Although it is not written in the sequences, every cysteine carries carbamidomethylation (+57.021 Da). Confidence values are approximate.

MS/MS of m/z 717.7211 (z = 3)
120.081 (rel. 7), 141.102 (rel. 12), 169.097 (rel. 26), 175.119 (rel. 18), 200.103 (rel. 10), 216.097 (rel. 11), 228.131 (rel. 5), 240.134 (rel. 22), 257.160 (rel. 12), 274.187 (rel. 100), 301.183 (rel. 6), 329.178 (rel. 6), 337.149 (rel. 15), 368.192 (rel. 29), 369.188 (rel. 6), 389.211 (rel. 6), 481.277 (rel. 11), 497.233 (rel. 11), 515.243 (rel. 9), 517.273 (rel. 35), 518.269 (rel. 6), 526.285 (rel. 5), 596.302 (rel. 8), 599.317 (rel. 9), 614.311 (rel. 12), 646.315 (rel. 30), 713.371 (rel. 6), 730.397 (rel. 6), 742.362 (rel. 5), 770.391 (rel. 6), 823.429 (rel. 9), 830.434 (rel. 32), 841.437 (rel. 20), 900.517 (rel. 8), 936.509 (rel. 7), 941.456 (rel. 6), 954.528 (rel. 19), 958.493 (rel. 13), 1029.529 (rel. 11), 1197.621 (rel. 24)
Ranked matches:
- TGGLADVVGALPAAQIAEGADVR [99%]
Mods: none
Chemical formula: C92H155N27O32
Precursor error: +3.9 ppm
Bond coverage: 16 of 22
Fragment annotation: {"y2": 274.19, "y5": 517.27, "y8": 830.43, "y6": 646.32, "internal PAAQ": 368.19, "internal PA": 169.10, "y12": 1197.62, "internal PAA": 240.13, "b10": 841.44, "b11": 954.53, "y1": 175.12, "y9": 958.49, "b7": 614.31, "internal PA-28": 141.10, "y2-17": 257.16, "b6-18": 497.23, "b3": 216.10, "internal PAAQI": 481.28, "y10": 1029.53, "internal AQ": 200.10, "b6": 515.24, "b10-18": 823.43, "y12(2+)": 599.32, "b7-18": 596.30, "b11-18": 936.51, "b9": 770.39, "b8": 713.37, "y3": 389.21, "b4": 329.18, "a4": 301.18, "y9-17": 941.46, "internal GGL": 228.13}

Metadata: Enzyme: trypsin. The peptide ions were fragmented by HCD; the mass spectrometer was Q Exactive.